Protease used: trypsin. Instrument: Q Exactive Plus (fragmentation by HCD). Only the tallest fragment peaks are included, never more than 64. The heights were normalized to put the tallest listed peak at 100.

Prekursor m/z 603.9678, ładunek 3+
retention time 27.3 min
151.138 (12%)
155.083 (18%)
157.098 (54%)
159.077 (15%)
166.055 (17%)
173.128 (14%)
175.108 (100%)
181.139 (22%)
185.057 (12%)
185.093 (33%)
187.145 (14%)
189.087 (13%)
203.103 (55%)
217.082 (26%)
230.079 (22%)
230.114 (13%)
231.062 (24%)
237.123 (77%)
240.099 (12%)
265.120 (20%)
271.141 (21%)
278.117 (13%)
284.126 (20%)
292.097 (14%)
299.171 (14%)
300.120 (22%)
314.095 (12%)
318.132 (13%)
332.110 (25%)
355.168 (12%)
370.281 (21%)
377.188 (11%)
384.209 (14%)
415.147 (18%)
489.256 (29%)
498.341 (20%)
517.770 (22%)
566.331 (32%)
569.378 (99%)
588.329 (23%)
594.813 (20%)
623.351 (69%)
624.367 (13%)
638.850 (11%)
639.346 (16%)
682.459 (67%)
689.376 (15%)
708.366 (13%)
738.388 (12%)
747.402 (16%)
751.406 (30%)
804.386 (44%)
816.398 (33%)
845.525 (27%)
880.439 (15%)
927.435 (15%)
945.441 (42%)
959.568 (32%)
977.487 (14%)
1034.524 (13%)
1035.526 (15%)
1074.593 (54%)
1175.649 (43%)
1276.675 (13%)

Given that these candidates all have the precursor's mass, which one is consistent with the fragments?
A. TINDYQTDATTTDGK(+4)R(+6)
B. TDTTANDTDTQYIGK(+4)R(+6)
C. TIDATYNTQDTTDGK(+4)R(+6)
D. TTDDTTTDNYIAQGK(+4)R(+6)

Select D (TTDDTTTDNYIAQGK(+4)R(+6)).

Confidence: confident, 99%
Assignments: 175.11 a2 | 569.38 y5 | 682.46 y6 | 203.10 b2 | 1074.59 y9 | 1175.65 y10 | 185.09 b2-H2O | 959.57 y8 | 845.53 y7 | 217.08 TD internal | 332.11 TDD internal | 231.06 DD internal | 588.33 y10^2 | 230.08 DN internal | 181.14 y1 | 300.12 b3-H2O | 370.28 y3 | 498.34 y4 | 415.15 b4-H2O | 639.35 y11^2 isotope | 689.38 y12^2 | 1276.68 y11 | 189.09 TD-CO internal | 318.13 b3 | 278.12 NY internal | 638.85 y11^2